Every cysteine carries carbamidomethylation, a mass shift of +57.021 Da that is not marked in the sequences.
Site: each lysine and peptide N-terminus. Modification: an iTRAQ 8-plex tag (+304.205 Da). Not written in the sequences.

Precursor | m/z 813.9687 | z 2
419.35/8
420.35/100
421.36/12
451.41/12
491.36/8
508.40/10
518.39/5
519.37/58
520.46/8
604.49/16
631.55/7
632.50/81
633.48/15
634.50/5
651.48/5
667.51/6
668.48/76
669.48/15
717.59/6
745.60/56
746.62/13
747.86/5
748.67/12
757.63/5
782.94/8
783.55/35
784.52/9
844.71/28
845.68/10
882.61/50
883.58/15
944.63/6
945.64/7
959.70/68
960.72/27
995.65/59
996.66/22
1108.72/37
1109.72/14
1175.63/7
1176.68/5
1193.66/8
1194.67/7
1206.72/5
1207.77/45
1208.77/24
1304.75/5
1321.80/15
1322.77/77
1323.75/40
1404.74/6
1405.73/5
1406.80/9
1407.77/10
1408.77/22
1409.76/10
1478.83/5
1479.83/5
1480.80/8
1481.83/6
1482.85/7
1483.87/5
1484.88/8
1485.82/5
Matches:
1. DVIIVDCGK | 99%
Formula: C57[13C]14H123N17[15N]2O21S | Monoisotopic mass: 1625.9272 Da | Share of listed intensity explained: 73% | Backbone bonds with an ion: 8 of 8 | Protein: Peptidyl-prolyl cis-trans isomerase B (Ppib, P24368) | Residues: 196-204 | Order not fixed by the main ion series: none
Ions assigned: 420.35 b1; 632.50 b3; 668.48 y3; 959.70 b6; 995.65 y6; 519.37 b2; 745.60 b4; 882.61 y5; 1207.77 y8; 1108.72 y7; 783.55 y4; 844.71 b5; 960.72 b6+i; 1208.77 y8+i; 996.66 y6+i; 604.49 a3; 633.48 b3+i; 883.58 y5+i; 669.48 y3+i; 1109.72 y7+i; 746.62 b4+i; 451.41 y1; 421.36 b1+i; 845.68 b5+i; 508.40 y2; 784.52 y4+i; 491.36 a2 or y2-17; 520.46 b2+i; 717.59 a4; 1176.68 b8; 651.48 y3-17

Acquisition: Sampled organism(s): Rattus rattus. Digest: trypsin. Fragment spectra were generated by CID and measured on LTQ Orbitrap Velos. Fragment m/z values are accurate only to about 0.5.